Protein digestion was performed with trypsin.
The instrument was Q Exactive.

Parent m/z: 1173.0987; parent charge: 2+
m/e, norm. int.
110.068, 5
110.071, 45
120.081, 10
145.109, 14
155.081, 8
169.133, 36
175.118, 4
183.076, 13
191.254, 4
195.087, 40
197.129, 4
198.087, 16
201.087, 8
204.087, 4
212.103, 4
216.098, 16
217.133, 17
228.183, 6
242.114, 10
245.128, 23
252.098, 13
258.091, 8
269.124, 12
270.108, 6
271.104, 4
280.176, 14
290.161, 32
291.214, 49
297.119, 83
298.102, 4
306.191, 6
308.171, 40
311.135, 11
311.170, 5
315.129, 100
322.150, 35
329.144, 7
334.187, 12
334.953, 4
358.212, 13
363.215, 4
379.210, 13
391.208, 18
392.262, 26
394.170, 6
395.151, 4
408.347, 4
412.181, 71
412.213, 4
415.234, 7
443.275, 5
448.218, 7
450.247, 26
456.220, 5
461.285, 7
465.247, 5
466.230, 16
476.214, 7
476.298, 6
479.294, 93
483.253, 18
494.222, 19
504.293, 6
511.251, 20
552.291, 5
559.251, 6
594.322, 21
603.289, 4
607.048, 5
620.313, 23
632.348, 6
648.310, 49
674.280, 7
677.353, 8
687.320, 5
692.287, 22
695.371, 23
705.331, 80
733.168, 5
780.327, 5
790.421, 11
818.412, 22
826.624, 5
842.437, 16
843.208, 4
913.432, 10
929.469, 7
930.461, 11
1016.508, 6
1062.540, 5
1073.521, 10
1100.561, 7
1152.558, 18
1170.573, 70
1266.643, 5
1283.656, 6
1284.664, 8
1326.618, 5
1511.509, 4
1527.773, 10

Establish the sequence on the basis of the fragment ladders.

Neutral mass 2344.183 Da (precursor m/z 1173.0987, 2+).

y ladder as read from the C-terminus, with water plus a proton (19.018) as the base:
y1 291.214: +272.196 = K(+144.10)
y2 392.262: +101.048 = T
y3 479.294: +87.032 = S
y4 594.322: +115.028 = D
y5 695.371: +101.049 = T
y6 842.437: +147.066 = F
y7 929.469: +87.032 = S
y8 1016.508: +87.039 = S
y9 1073.521: +57.013 = G
y10 1170.573: +97.052 = P
y11 1283.656: +113.083 = L/I
y13 1527.773: +244.117 = a gap that could be F + P, or L/I + M
Remainder from the last y ion to MH+: 817.42 = a gap that this step does not resolve

b series, N-terminal end first, starting from the mass of a proton (1.007):
b2 201.087: +200.080 = a gap that could be A + E
b3 315.129: +114.042 = N
b4 412.181: +97.052 = P
b5 511.251: +99.070 = V
b6 648.310: +137.059 = H
b7 705.331: +57.021 = G
b8 818.412: +113.081 = L/I
b10 1062.540: +244.128 = a gap that could be F + P, or L/I + M

So far the sequence reads {200.080}NPVHGL{244.128}LPGSSFTDSTK[iTRAQ4plex], with masses in place of the unread parts. Mass does not tell L from I, so L stands for either.

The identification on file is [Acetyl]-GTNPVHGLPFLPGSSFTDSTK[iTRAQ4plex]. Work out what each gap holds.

Gap 200.080 -> [Acetyl]-GT (200.080)
Gap 244.128 -> PF (244.121)
Its calculated mass is 2344.182 Da, and the precursor gives 2344.183.

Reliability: 99%
Assignments: 110.071 is imm H | 120.081 is imm F | 145.109 is intact tag | 155.081 is internal-PG | 169.133 is internal-PV-CO | 183.076 is b2-H2O | 195.087 is internal-HG | 197.129 is internal-PV | 198.087 is internal-TN-H2O | 201.087 is b2 | 212.103 is internal-NP | 216.098 is internal-TN | 217.133 is internal-PF-CO | 242.114 is internal-PGS | 245.128 is internal-PF | 291.214 is y1 | 297.119 is b3-H2O | 298.102 is b3-NH3 | 308.171 is internal-HGL | 311.170 is internal-NPV | 315.129 is b3 | 329.144 is internal-PGSS | 334.187 is internal-PVH | 358.212 is internal-LPF | 391.208 is internal-PVHG | 392.262 is y2 | 394.170 is b4-H2O | 395.151 is b4-NH3 | 412.181 is b4 | 415.234 is internal-GLPF | 461.285 is y3-H2O | 476.214 is internal-PGSSF | 479.294 is y3 | 483.253 is a5 | 494.222 is b5-NH3 | 504.293 is internal-PVHGL | 511.251 is b5 | 594.322 is y4 | 620.313 is a6 | 648.310 is b6 | 677.353 is y5-H2O | 687.320 is b7-H2O | 695.371 is y5 | 705.331 is b7 | 790.421 is a8 | 818.412 is b8 | 842.437 is y6 | 929.469 is y7 | 1016.508 is y8 | 1062.540 is b10 | 1073.521 is y9 | 1152.558 is y10-H2O | 1170.573 is y10 | 1266.643 is y11-NH3 | 1283.656 is y11 | 1284.664 is y11 isotope | 1527.773 is y13